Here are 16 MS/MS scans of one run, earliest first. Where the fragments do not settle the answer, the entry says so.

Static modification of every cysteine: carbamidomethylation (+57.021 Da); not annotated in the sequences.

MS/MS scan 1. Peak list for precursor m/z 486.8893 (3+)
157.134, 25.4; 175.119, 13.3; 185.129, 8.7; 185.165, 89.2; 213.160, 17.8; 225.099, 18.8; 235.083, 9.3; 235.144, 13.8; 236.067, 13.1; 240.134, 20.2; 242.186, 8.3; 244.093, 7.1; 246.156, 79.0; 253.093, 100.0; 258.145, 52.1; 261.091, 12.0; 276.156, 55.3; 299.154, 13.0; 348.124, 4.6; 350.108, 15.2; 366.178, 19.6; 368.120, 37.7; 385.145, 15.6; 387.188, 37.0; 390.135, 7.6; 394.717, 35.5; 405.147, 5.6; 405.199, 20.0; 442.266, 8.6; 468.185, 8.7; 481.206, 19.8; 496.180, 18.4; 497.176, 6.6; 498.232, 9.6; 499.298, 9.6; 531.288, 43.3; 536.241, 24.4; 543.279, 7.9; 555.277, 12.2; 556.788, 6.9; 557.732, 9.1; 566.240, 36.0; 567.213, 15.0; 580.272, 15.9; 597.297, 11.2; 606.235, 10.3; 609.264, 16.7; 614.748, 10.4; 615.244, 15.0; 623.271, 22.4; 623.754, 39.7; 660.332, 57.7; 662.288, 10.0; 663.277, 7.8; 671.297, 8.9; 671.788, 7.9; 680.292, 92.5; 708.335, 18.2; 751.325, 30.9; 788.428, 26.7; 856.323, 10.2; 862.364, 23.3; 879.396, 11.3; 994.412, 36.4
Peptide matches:
* VIDHDQAGSMEEK, 99%
Modifications: none
Backbone bonds with an ion: 10 of 12
Measured neutral mass: 1457.646 Da
Annotation: 253.093 -> internal DH, 680.292 -> y6, 185.165 -> a2, 276.156 -> y2, 258.145 -> y2-18, 623.754 -> y11(2+), 368.120 -> internal DHD, 387.188 -> y3-18, 994.412 -> y9, 566.240 -> y10(2+), 751.325 -> y7, 536.241 -> y4, 862.364 -> y8-17, 623.271 -> y5, 405.199 -> y3, 481.206 -> internal IDHD, 366.178 -> internal IDH, 225.099 -> internal DH-28, 496.180 -> internal DHDQ, 708.335 -> b6, 213.160 -> b2, 580.272 -> b5, 615.244 -> y11-17(2+), 261.091 -> internal ME, 879.396 -> y8, 614.748 -> y11-18(2+), 662.288 -> y6-18, 557.732 -> y10-17(2+), 671.297 -> y12-18(2+), 671.788 -> y12-17(2+), 390.135 -> internal MEE, 244.093 -> internal DQ, 405.147 -> internal GSME, 348.124 -> internal SME

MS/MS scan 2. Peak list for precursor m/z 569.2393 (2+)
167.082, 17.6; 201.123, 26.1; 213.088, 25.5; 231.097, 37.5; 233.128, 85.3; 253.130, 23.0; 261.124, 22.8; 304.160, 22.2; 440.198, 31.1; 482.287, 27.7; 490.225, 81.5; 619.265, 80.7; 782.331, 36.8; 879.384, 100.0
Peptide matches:
* EEPYEGEER, 99%
Modifications: none
Backbone bonds with an ion: 5 of 8
Measured neutral mass: 1136.464 Da
Annotation: 879.384 -> y7, 233.128 -> internal PY-28, 490.225 -> y4, 619.265 -> y5, 231.097 -> a2, 782.331 -> y6, 440.198 -> y7(2+), 261.124 -> internal PY, 304.160 -> y2

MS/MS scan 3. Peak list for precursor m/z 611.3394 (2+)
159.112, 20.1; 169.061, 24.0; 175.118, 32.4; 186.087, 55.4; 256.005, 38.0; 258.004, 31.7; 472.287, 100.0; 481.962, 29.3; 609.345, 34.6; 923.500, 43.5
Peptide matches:
* GQLSGGLHPVTR, 90%
Modifications: none
Backbone bonds with an ion: 5 of 11
Measured neutral mass: 1220.664 Da
Annotation: 472.287 -> y4, 186.087 -> b2, 923.500 -> y9, 609.345 -> y5, 175.118 -> y1, 169.061 -> b2-17

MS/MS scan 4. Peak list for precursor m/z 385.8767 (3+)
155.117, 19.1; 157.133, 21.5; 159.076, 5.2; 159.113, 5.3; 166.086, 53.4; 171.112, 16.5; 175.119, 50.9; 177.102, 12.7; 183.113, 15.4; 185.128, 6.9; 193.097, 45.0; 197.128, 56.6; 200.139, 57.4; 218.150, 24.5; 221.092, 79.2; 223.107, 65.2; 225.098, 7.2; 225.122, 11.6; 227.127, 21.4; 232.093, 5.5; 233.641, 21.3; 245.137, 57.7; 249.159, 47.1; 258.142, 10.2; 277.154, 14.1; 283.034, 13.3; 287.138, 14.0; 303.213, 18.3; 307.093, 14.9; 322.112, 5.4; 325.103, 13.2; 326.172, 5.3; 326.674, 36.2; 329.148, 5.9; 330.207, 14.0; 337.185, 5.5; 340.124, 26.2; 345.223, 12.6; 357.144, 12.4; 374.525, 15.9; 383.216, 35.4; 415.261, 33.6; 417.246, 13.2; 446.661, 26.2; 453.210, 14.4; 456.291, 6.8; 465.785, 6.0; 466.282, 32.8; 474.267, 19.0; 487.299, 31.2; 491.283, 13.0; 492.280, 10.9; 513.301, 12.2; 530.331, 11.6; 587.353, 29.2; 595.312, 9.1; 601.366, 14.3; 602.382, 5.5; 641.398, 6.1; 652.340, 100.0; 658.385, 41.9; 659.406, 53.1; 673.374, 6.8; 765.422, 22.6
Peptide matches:
* NIYLGEYKR, 99%
Modifications: none
Backbone bonds with an ion: 6 of 8
Measured neutral mass: 1154.608 Da
Annotation: 652.340 -> y5, 200.139 -> a2, 175.119 -> y1, 326.674 -> y5(2+), 383.216 -> y6(2+), 466.282 -> y3, 765.422 -> y6, 233.641 -> y3(2+), 303.213 -> y2, 595.312 -> y4

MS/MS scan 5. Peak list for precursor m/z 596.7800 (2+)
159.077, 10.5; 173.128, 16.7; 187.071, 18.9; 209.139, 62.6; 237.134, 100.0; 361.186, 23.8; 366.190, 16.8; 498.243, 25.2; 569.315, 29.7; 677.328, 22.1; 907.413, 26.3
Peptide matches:
* GEVTEEMIER, 90%
Modifications: none
Backbone bonds with an ion: 3 of 9
Measured neutral mass: 1191.545 Da
Annotation: 907.413 -> y7, 677.328 -> y5, 187.071 -> b2, 159.077 -> a2

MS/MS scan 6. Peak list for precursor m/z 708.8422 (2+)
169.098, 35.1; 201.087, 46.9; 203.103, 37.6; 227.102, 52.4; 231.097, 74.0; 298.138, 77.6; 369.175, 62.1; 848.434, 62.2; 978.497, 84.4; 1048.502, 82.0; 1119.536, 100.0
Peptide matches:
* APEAAEAMGITAER, 90%
Modifications: none
Backbone bonds with an ion: 4 of 13
Measured neutral mass: 1415.670 Da
Annotation: 1119.536 -> y11, 1048.502 -> y10, 298.138 -> b3, 848.434 -> y8, 369.175 -> b4, 227.102 -> internal PE, 201.087 -> internal EA, 169.098 -> b2

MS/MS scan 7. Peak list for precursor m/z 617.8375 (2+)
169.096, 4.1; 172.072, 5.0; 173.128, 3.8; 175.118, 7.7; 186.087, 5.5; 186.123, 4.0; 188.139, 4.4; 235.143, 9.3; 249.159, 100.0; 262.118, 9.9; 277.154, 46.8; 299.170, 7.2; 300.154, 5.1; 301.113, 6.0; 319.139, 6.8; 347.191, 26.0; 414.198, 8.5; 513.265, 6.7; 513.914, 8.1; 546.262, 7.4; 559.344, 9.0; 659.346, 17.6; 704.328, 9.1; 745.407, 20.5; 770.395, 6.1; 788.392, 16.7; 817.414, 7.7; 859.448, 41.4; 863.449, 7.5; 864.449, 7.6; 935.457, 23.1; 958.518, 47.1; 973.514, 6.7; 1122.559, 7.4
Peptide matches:
* LYVNGELVAEK, 99%
Modifications: none
Backbone bonds with an ion: 5 of 10
Measured neutral mass: 1233.660 Da
Annotation: 249.159 -> a2, 958.518 -> y9, 277.154 -> b2, 859.448 -> y8, 347.191 -> y3, 745.407 -> y7, 559.344 -> y5, 414.198 -> internal NGEL, 301.113 -> internal NGE, 300.154 -> internal GEL, 172.072 -> internal NG
Probably mixed in: LGQFELNQER (2+, m/z 617.31): 175.118 -> y1, 299.170 -> b3, 546.262 -> y4, 659.346 -> y5, 788.392 -> y6, 935.457 -> y7

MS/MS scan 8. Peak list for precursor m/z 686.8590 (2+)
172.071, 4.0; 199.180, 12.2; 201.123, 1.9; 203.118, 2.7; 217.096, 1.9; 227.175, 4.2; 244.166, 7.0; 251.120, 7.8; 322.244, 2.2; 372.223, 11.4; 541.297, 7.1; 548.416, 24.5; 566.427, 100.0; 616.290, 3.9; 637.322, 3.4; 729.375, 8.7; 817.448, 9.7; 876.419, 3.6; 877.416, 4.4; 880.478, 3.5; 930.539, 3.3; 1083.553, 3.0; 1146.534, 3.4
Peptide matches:
* LLNGVM(ox)LEDGPAK, 90%
Modifications: oxidation on M6
Backbone bonds with an ion: 5 of 12
Measured neutral mass: 1371.703 Da
Annotation: 199.180 -> a2, 372.223 -> y4, 729.375 -> y7, 227.175 -> b2, 616.290 -> y6, 876.419 -> y8, 1146.534 -> y11, 201.123 -> y2-17

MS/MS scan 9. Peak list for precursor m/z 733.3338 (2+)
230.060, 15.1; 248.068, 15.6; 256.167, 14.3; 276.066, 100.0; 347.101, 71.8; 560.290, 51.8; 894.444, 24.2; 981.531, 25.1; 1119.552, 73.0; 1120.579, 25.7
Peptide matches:
* CDAPQNLEDLYK, 90%
Modifications: only the fixed ones
Backbone bonds with an ion: 3 of 11
Measured neutral mass: 1464.653 Da
Annotation: 276.066 -> b2, 1119.552 -> y9, 347.101 -> b3, 560.290 -> y9(2+), 894.444 -> y7, 248.068 -> a2

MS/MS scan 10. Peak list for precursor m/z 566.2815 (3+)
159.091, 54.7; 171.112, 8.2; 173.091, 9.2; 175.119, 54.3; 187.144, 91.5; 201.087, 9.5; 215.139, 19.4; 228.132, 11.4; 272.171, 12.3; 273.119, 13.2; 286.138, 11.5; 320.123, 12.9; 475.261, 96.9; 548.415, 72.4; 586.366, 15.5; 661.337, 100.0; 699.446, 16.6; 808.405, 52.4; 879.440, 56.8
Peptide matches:
* TLSGQTTEAFWNSVR, 90%
Modifications: none
Backbone bonds with an ion: 6 of 14
Measured neutral mass: 1695.823 Da
Annotation: 661.337 -> y5, 475.261 -> y4, 187.144 -> a2, 879.440 -> y7, 159.091 -> imm. W, 175.119 -> y1, 808.405 -> y6, 215.139 -> b2, 273.119 -> internal SGQ, 201.087 -> internal EA, 173.091 -> internal EA-28

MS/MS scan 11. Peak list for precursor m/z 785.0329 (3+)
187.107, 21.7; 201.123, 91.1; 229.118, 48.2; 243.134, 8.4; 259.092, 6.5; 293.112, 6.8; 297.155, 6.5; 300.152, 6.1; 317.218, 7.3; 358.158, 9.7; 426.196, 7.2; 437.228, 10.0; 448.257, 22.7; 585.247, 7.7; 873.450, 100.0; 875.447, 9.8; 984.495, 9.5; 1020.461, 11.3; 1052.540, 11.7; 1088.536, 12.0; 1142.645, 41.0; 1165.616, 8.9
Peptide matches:
* DLESSAYEAADLSQPAQEMGLK, 90%
Modifications: none
Backbone bonds with an ion: 6 of 21
Measured neutral mass: 2352.077 Da
Annotation: 873.450 -> y8, 201.123 -> a2, 229.118 -> b2, 448.257 -> y4, 1088.536 -> y10, 437.228 -> y8(2+), 358.158 -> b3, 243.134 -> internal LE, 585.247 -> b6-18, 317.218 -> y3, 426.196 -> internal PAQE, 293.112 -> internal YE, 297.155 -> internal QPA

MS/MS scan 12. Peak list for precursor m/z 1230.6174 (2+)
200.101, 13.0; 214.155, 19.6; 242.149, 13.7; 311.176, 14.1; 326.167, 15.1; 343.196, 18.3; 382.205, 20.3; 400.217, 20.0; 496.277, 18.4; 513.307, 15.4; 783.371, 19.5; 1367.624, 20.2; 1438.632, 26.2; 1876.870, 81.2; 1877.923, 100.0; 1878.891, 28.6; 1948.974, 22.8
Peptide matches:
* QISALAPVEIAYSYGNVSDTAYK, 90%
Modifications: none
Backbone bonds with an ion: 6 of 22
Measured neutral mass: 2459.220 Da
Annotation: 1876.870 -> y17, 1438.632 -> y13, 382.205 -> b4-18, 1367.624 -> y12, 400.217 -> b4, 214.155 -> a2, 496.277 -> b5-17, 343.196 -> internal SALA, 513.307 -> b5, 326.167 -> internal PVE, 311.176 -> b3-18, 242.149 -> b2

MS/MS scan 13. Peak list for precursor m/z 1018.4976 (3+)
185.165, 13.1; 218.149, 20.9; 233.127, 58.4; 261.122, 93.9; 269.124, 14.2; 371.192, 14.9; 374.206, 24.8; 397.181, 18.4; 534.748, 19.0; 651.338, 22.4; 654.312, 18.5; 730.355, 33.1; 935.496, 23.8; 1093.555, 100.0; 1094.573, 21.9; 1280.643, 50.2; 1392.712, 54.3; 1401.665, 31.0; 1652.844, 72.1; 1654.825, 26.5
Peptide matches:
* QLEVSDPGNQYAVPYLWGTNGIGYNVAK, 90%
Modifications: none
Backbone bonds with an ion: 7 of 27
Measured neutral mass: 3052.471 Da
Annotation: 1093.555 -> y11, 261.122 -> internal PY, 1652.844 -> y15, 233.127 -> internal PY-28, 1392.712 -> y13, 1401.665 -> b13, 374.206 -> y7-17(2+), 935.496 -> y9, 651.338 -> y6, 218.149 -> y2, 654.312 -> b6-18, 397.181 -> internal PGNQ, 371.192 -> b3, 269.124 -> internal PGN

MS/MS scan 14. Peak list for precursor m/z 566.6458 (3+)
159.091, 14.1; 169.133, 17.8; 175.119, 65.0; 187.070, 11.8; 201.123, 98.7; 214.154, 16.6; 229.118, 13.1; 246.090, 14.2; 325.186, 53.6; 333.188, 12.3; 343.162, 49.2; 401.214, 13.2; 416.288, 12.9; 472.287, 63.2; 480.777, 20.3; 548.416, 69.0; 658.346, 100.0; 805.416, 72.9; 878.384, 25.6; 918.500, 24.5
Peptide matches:
* DLNLPVQIFGEPTVR, 99%
Modifications: none
Backbone bonds with an ion: 7 of 14
Measured neutral mass: 1696.916 Da
Annotation: 658.346 -> y6, 201.123 -> a2, 805.416 -> y7, 175.119 -> y1, 472.287 -> y4, 325.186 -> internal NLP, 343.162 -> b3, 918.500 -> y8, 229.118 -> b2, 187.070 -> internal GE

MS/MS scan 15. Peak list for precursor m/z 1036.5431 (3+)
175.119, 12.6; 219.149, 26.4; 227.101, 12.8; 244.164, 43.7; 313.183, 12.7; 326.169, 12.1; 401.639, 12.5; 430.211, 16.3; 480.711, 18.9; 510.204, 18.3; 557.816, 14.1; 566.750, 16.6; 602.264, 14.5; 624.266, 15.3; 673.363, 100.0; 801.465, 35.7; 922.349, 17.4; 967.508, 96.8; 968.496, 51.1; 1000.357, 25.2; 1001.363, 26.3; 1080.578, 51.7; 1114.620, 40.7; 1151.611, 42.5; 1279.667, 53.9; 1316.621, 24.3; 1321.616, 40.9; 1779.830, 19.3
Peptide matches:
* VFDFDETIRPETTVETLAELKPAFNPK, 55%
Measured neutral mass: 3106.607 Da
Annotation: 673.363 -> y6, 244.164 -> y2, 1114.620 -> y10, 801.465 -> y7, 219.149 -> a2, 1779.830 -> b15, 624.266 -> b5, 557.816 -> y10(2+)

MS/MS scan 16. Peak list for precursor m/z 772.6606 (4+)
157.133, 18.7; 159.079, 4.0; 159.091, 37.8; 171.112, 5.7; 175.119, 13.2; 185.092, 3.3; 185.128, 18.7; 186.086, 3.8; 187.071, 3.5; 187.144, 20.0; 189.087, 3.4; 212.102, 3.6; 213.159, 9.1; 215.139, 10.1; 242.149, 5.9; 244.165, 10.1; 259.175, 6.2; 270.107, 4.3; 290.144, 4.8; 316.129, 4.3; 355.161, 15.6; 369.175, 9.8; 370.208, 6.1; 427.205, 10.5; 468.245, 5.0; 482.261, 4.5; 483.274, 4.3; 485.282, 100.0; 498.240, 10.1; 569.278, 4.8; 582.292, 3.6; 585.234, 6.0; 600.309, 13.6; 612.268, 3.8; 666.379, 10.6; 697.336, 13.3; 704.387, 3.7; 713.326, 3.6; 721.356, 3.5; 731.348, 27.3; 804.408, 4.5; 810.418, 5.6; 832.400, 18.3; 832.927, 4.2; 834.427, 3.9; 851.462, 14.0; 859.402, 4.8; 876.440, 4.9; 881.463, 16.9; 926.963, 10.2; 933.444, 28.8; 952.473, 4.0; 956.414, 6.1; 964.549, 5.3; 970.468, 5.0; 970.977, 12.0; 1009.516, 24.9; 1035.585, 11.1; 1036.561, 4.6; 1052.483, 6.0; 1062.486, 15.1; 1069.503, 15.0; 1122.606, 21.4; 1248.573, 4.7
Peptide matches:
* ALGQPGDVLLAISTSGNSANVIQAIQAAHDR, 99%
Modifications: none
Backbone bonds with an ion: 21 of 30
Measured neutral mass: 3086.613 Da
Annotation: 1009.516 -> y9, 1122.606 -> y10, 185.128 -> b2, 157.133 -> a2, 881.463 -> y8, 851.462 -> b9, 697.336 -> y6, 175.119 -> y1, 1035.585 -> b11, 427.205 -> y3, 926.963 -> y18(2+), 498.240 -> y4, 369.175 -> internal PGDV, 370.208 -> b4, 242.149 -> b3, 810.418 -> y7, 964.549 -> b10, 970.468 -> y19(2+), 876.440 -> y17(2+), 290.144 -> y2, 569.278 -> y5, 482.261 -> internal PGDVL, 804.408 -> y15(2+), 270.107 -> internal PGD, 832.927 -> y16(2+), 834.427 -> b9-17, 721.356 -> b8-17
Probably mixed in: GLGEMNPEQLWETTMDPNVR (3+, m/z 773.02): 171.112 -> b2, 485.282 -> y4, 600.309 -> y5, 731.348 -> y6, 832.400 -> y7, 933.444 -> y8, 956.414 -> b9, 1062.486 -> y9, 1069.503 -> b10, 1248.573 -> y10

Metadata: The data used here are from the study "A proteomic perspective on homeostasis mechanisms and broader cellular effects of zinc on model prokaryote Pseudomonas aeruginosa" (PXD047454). Species sampled: Pseudomonas aeruginosa PAO1. Proteomic study of how zinc availability affects Pseudomonas aeruginosa, comparing cultures grown in M9 minimal medium with or without 14.2 µM added Zn2+. Strain MPAO1 and a cntM knockout unable to make the zinc-complexing metabolite pseudopaline were used, with biological triplicates analysed by both DDA and DIA. Cleaved with trypsin. The instrument used was Q Exactive.